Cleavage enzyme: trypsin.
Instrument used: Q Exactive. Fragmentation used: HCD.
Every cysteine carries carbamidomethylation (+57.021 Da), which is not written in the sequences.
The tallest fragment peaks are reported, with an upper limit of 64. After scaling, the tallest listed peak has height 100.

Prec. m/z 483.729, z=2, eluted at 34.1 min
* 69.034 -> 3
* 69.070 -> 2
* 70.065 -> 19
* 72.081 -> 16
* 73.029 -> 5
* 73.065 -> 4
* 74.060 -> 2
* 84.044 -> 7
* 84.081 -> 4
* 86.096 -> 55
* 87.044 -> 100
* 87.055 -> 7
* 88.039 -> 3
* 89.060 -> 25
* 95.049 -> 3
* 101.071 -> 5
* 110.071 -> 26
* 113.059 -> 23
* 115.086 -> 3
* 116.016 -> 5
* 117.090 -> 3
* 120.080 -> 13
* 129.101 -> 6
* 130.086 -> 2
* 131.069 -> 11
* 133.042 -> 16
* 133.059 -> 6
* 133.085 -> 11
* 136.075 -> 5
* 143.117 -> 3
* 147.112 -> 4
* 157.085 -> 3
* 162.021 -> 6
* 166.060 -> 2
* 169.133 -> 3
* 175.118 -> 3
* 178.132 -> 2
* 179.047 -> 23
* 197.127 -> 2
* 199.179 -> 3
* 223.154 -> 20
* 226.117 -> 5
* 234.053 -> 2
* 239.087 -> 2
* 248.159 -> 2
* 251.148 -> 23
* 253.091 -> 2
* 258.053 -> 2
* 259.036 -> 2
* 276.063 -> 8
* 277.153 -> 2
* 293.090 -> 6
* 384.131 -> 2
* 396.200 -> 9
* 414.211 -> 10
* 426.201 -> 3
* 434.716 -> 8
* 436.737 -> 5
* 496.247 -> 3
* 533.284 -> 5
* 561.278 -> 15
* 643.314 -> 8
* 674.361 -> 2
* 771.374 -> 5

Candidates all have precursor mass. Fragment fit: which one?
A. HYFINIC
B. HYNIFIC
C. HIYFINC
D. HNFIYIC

Candidate C. Match counts for b and y ions: 2 for A, 1 for B, 6 for C and 1 for D.

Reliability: 95%
Peak labels:
86.096	immonium L/I
87.055	immonium N
110.071	immonium H
120.080	immonium F
133.042	immonium C(cam)
136.075	immonium Y
179.047	y_1
223.154	a_2
251.148	b_2
276.063	y_2-NH3
293.090	y_2
396.200	b_3-H2O
414.211	b_3
533.284	a_4
561.278	b_4
674.361	b_5
771.374	b_6-NH3